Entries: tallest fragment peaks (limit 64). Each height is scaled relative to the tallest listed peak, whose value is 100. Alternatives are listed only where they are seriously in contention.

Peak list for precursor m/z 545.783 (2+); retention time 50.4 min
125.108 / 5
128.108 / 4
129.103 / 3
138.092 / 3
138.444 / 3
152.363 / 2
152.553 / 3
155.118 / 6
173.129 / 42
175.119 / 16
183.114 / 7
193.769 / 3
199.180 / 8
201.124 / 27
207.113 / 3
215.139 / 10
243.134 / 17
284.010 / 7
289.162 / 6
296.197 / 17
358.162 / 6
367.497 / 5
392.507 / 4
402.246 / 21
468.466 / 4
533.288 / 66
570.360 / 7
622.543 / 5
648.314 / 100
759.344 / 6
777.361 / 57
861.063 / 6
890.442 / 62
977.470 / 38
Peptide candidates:
- LSLEDMLNR (near certain)
Mods: none; Chemical formula: C45H79N13O16S; From protein: Ribokinase (RBKS, Q9H477); Species: Homo sapiens; Order taken from the database: none
Peak assignments:
175.119 y1
289.162 y2
402.246 y3
533.288 y4
648.314 y5
777.361 y6
890.442 y7
977.470 y8
201.124 b2
759.344 y6-H2O
183.114 b2-H2O
296.197 b3-H2O
173.129 a2
215.139 internal LE-CO
243.134 internal LE
358.162 internal LED

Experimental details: The sample derives from Homo sapiens. These are HCD spectra.